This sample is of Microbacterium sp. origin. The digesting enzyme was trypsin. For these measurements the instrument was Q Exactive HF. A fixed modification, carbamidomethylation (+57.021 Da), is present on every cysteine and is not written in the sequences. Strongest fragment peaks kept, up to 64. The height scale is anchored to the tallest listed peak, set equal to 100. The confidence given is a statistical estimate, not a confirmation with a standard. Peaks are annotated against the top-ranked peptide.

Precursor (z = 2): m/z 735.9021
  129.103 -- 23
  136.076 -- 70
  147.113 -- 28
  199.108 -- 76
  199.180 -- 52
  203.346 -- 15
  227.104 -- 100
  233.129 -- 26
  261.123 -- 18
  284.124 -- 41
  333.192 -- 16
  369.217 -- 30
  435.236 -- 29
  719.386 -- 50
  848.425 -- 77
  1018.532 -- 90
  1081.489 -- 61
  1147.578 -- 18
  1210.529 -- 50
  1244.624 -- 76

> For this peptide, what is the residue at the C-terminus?
Arginine, R.

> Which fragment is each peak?
internal PE 227.104
y9 1018.532
y7 848.425
internal PE-CO 199.108
y11 1244.624
Y immonium 136.076
a2 199.180
y6 719.386
internal PEG 284.124
y3 435.236
internal PY-CO 233.129
internal PY 261.123
y10 1147.578

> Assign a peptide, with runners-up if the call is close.
LIPEGIEGQVPYR
P(correct): 99%
Runners-up: none in contention